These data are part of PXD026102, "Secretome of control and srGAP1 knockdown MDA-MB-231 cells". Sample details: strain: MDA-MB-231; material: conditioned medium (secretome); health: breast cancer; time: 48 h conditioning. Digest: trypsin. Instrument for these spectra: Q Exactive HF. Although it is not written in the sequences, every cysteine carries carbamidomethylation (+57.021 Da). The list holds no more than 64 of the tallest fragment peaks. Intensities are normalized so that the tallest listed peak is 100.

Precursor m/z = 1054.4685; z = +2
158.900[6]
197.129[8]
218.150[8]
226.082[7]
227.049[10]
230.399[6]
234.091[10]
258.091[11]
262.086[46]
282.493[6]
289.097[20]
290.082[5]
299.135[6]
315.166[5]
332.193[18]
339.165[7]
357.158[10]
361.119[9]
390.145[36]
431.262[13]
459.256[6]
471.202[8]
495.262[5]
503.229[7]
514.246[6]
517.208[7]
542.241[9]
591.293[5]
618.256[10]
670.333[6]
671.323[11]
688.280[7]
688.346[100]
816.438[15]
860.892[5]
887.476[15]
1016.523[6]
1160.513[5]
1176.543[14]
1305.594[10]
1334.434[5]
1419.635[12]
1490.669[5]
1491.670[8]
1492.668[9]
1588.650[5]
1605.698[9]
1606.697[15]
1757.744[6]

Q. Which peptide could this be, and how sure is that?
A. TCQLDANECEAKPCVNAK, 99%

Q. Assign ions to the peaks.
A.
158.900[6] ?
197.129[8] ?
218.150[8] y2
226.082[7] ?
227.049[10] ?
230.399[6] ?
234.091[10] a2
258.091[11] int. PC
262.086[46] b2
282.493[6] ?
289.097[20] int. CQ
290.082[5] int. EC
299.135[6] ?
315.166[5] y3-NH3
332.193[18] y3
339.165[7] ?
357.158[10] int. PCV
361.119[9] int. CEA
390.145[36] b3
431.262[13] y4
459.256[6] ?
471.202[8] int. PCVN
495.262[5] ?
503.229[7] b4
514.246[6] ?
517.208[7] int. CQLD
542.241[9] int. PCVNA
591.293[5] y5
618.256[10] b5
670.333[6] ?
671.323[11] y6-NH3
688.280[7] ?
688.346[100] y6
816.438[15] y7
860.892[5] ?
887.476[15] y8
1016.523[6] y9
1160.513[5] ?
1176.543[14] y10
1305.594[10] y11
1334.434[5] ?
1419.635[12] y12
1490.669[5] y13
1491.670[8] y13 isotope
1492.668[9] y13 2nd isotope
1588.650[5] ?
1605.698[9] y14
1606.697[15] y14 isotope
1757.744[6] ?

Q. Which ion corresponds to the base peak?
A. That's y6 at m/z 688.346, in other words the last 6 residues (PCVNAK), charge 1+.

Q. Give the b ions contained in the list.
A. b2, b3, b4 and b5.

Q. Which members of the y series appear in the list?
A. y2, y3, y4, y5, y6, y7, y8, y9, y10, y11, y12, y13 and y14.